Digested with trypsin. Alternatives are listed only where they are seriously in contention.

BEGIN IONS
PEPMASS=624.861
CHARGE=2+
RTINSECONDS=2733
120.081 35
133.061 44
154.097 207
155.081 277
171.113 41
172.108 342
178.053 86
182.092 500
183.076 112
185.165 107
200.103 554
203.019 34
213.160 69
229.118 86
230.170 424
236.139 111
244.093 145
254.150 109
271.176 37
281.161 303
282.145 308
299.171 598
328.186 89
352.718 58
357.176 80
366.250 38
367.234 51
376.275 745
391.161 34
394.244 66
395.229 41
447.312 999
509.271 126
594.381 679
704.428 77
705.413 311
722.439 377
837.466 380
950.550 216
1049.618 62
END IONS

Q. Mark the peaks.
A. y1+ at 376.275, y2+ at 447.312, y3+ at 594.381, y4+ at 722.439, y5+ at 837.466, y6+ at 950.550, y7+ at 1049.618, b2+ at 200.103, b3+ at 299.171, y4-H2O+ at 704.428, y4-NH3+ at 705.413, b2-H2O+ at 182.092, b2-NH3+ at 183.076, b3-H2O+ at 281.161, b3-NH3+ at 282.145, b4-H2O+ at 394.244, b4-NH3+ at 395.229, b5-H2O+ at 509.271, a2+ at 172.108, a3+ at 271.176, internal AV at 171.113, internal VL-CO at 185.165, internal VL at 213.160, internal LD at 229.118, internal DQ at 244.093, internal VLD at 328.186, internal LDQ at 357.176, internal DQF at 391.161, immonium F at 120.081, cleaved tag at 230.170

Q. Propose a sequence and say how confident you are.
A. QAVLDQFAK[TMT6plex]
Conf.: high

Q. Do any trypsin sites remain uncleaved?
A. Zero missed sites.

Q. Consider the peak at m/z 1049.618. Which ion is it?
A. m/z: 1049.618 | Ion: y7+ | Description: the last 7 residues (VLDQFAK), charge 1+